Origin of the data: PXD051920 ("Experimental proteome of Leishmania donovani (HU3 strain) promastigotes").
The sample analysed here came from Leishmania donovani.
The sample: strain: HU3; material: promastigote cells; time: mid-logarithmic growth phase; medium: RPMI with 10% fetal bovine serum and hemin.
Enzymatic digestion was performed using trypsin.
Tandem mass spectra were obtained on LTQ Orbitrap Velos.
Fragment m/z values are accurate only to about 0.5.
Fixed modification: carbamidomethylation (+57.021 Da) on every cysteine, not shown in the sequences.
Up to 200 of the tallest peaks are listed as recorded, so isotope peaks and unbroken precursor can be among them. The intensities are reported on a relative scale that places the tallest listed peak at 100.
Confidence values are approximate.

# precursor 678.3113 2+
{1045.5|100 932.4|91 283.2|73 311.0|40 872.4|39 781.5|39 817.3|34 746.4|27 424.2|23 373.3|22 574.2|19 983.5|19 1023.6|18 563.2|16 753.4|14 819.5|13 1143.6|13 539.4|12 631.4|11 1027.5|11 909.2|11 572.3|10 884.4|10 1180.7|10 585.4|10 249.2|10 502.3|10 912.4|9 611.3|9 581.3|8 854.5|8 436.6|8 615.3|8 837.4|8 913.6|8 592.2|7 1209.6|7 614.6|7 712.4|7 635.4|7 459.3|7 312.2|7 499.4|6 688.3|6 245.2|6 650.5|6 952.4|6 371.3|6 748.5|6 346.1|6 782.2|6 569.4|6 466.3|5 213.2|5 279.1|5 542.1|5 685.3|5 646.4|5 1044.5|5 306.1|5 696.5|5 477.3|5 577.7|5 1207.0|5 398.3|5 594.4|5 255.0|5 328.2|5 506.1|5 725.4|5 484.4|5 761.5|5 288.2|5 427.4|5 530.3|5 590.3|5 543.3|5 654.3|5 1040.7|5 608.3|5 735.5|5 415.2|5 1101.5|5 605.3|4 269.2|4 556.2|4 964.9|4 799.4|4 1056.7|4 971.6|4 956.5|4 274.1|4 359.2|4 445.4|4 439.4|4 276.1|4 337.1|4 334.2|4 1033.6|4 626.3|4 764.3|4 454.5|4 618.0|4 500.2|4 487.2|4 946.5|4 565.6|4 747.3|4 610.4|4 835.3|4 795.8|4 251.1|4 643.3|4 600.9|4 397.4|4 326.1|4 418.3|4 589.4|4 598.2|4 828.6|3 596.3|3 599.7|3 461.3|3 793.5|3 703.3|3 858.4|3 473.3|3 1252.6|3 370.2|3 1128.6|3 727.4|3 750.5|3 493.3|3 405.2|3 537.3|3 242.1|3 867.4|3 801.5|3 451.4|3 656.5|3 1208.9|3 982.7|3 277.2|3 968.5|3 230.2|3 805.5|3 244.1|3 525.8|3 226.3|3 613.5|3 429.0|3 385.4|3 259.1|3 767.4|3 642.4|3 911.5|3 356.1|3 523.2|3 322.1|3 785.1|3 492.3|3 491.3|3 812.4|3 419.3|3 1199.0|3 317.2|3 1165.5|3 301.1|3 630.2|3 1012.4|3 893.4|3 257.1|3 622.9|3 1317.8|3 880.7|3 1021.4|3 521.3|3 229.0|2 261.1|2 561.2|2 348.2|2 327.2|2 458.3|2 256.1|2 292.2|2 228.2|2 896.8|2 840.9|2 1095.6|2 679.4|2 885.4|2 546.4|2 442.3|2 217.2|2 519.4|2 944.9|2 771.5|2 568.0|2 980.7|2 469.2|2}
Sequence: FYLDADEEPEK
ID confidence: 99%
Competing matches: nothing close
PTMs: none | Chemical formula: C61H86N12O23 | Precursor error: +11.2 ppm | Share of listed intensity explained: 36% | Backbone bonds with an ion: 8 of 10 | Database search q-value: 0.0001 | Observed mass: 1354.608 Da | Residues the ladder does not order: F1-Y2, E10-K11
Ion assignments:
276.1 → y2
283.2 → a2
311.0 → b2
373.3 → y3
424.2 → b3
502.3 → y4
539.4 → b4
610.4 → b5
631.4 → y5
725.4 → b6
746.4 → y6
747.3 → y6+i
799.4 → y7-H2O
817.3 → y7
854.5 → b7
932.4 → y8
983.5 → b8
1027.5 → y9-H2O
1045.5 → y9